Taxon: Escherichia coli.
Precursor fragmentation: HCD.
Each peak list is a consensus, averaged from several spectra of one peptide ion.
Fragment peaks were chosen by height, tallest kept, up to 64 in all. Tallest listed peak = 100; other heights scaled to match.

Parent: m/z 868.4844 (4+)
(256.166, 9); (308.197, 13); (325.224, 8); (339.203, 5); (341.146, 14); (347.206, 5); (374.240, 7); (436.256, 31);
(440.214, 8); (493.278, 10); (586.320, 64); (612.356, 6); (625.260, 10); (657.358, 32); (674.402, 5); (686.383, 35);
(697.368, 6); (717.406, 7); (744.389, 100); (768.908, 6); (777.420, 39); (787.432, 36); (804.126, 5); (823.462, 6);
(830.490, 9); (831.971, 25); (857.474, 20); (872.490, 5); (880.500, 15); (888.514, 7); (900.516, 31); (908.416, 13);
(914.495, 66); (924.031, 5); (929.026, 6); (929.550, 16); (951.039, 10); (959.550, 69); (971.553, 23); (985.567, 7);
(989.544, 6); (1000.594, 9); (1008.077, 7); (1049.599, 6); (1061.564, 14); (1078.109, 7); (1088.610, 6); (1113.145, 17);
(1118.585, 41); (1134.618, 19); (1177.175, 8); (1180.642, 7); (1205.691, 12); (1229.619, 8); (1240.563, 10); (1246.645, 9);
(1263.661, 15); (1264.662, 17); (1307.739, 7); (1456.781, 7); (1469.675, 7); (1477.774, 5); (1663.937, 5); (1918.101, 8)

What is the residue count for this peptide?
It has 33 residues.

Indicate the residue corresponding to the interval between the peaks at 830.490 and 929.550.
Between the peaks lies a gap of 99.060, matching valine (V), for which the residue mass is 99.068.

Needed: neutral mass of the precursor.
3469.908 Da, where the mass equals 4 times (m/z − 1.00728).

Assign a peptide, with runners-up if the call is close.
AALPLNHLVAKLKEYNAAPPLQGFGISAPDQVK
Confidence: 0.99

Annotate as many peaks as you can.
b3 at 256.166, PPL internal at 308.197, PLQ internal at 339.203, PDQ internal at 341.146, y3 at 374.240, PPLQ internal at 436.256, PDQV internal at 440.214, PPLQG internal at 493.278, y5 at 586.320, y6 at 657.358, PLNHLV internal at 674.402, b7 at 717.406, y7 at 744.389, y15-NH3++ at 768.908, y15++ at 777.420, b23+++ at 804.126, b8 at 830.490, y8 at 857.474, b16++ at 888.514, y9 at 914.495, b17++ at 924.031, b9 at 929.550, b18-NH3++ at 951.039, b18++ at 959.550, b10 at 1000.594, b19++ at 1008.077, y10 at 1061.564, b21++ at 1113.145, y11 at 1118.585, b22++ at 1177.175, b23++ at 1205.691, y12-NH3 at 1229.619, y12 at 1246.645, b25++ at 1307.739, y14 at 1456.781, b18 at 1918.101

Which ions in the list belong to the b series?
b3, b7, b8, b9, b10, b16, b17, b18, b19, b21, b22, b23 and b25.